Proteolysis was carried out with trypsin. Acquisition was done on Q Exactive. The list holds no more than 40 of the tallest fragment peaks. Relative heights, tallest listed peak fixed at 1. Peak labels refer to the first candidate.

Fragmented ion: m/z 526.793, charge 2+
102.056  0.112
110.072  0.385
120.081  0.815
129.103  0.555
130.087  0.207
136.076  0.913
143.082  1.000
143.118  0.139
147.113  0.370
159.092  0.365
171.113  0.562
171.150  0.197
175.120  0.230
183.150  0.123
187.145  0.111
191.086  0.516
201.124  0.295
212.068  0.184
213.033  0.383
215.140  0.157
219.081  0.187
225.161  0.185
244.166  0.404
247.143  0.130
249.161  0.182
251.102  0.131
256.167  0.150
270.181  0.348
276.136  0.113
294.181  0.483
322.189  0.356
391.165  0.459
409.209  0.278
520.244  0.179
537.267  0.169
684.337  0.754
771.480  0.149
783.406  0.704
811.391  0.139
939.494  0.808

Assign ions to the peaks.
m/z 147.113: y1 +K
m/z 294.181: y2 +F
m/z 409.209: y3 +D
m/z 537.267: y4 +Q
m/z 684.337: y5 +F
m/z 783.406: y6 +V
m/z 939.494: y8 +GV
m/z 171.113: b2 +IG
m/z 270.181: b3 +V
m/z 129.103: y1-H2O
m/z 130.087: y1-NH3
m/z 520.244: y4-NH3
m/z 143.118: a2
m/z 247.143: int VF
m/z 256.167: int GVV
m/z 276.136: int FQ
m/z 391.165: int FQD
m/z 120.081: immonium F

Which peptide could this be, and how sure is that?
- IGVVFQDFK (high, 99%)

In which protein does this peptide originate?
Cell division ATP-binding protein FtsE (ftsE, O34814), residues 81 to 89.

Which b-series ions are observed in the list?
b2 and b3.